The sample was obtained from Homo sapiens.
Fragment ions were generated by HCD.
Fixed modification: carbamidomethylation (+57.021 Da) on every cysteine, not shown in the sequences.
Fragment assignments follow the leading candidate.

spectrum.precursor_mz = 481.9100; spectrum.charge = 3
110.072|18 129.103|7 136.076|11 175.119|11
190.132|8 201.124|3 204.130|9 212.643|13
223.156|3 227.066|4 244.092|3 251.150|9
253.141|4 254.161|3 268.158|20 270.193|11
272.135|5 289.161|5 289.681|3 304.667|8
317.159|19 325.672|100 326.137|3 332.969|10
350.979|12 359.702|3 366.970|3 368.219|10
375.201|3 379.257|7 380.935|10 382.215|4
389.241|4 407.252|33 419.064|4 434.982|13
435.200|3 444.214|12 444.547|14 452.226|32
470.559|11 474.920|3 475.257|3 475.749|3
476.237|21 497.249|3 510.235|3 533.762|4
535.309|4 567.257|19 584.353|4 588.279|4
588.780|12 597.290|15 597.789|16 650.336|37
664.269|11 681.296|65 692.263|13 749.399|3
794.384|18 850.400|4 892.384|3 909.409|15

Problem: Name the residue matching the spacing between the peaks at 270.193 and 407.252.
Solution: The separation is 137.059, consistent with histidine (H) at residue mass 137.059.

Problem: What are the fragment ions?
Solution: y1 +R = 175.12, y2 +N = 289.16, y3 +Y = 452.23, y4 +D = 567.26, y5 +N = 681.30, y6 +I = 794.38, y7 +D = 909.41, b2 +RL = 270.19, b3 +H = 407.25, b3++ = 204.13, b4 +Q = 535.31, b4++ = 268.16, b5 +D = 650.34, b5++ = 325.67, b6++ +I = 382.22, y2-NH3 = 272.14, y3-NH3 = 435.20, y5-NH3 = 664.27, y7-NH3 = 892.38, y8-H2O++ = 510.24, b3-H2O = 389.24, b5-NH3++ = 317.16, a3 = 379.26, prec-NH3+++ = 476.24, int(LH-CO) = 223.16, int(QD) = 244.09, int(LH) = 251.15, H immonium = 110.07, Y immonium = 136.08

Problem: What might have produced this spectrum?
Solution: RLHQDINDYNR, confident

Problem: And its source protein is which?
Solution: E3 ubiquitin-protein ligase RNF170 (RNF170, Q96K19), residues 151 to 161.

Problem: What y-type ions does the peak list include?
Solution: y1, y2, y3, y4, y5, y6 and y7.